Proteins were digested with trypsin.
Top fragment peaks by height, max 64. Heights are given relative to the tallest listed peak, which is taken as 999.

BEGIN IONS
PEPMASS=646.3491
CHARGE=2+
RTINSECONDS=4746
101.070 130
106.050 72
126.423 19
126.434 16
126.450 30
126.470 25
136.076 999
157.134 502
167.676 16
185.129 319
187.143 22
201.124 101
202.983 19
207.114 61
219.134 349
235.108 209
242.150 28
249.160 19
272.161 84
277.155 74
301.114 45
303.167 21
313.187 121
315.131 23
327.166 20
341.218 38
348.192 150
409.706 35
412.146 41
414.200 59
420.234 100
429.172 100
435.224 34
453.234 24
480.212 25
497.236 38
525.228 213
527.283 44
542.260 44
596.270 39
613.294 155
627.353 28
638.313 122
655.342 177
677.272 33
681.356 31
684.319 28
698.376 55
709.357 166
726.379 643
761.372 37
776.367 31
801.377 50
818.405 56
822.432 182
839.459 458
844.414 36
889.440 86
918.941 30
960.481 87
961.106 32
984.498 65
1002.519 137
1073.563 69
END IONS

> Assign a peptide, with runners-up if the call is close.
AIQGENIIYALS - very strong, 99%

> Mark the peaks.
Q immonium at 101.07, y(1) at 106.05, Y immonium at 136.08, a(2) at 157.13, b(2) at 185.13, y(2)-H2O at 201.12, internal-YA-CO at 207.11, y(2) at 219.13, internal-YA at 235.11, internal-IQ at 242.15, internal-IY-CO at 249.16, y(3)-H2O at 272.16, internal-IY at 277.16, internal-GEN at 301.11, b(3) at 313.19, internal-QGE at 315.13, internal-NII at 341.22, internal-IYA at 348.19, internal-GENI at 414.20, internal-QGEN at 429.17, y(4)-H2O at 435.22, y(4) at 453.23, b(6)-NH3 at 596.27, b(6) at 613.29, b(7)-NH3 at 709.36, b(7) at 726.38, b(8)-NH3 at 822.43, b(8) at 839.46, b(9) at 1002.52, b(10) at 1073.56

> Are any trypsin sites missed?
The peptide contains none.

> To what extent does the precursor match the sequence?
The error is +1.3 ppm relative to the theoretical m/z of 646.3483.

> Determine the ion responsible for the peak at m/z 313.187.
The peak at m/z 313.187 comes from b(3), that is, the first 3 residues (AIQ), charge 1+.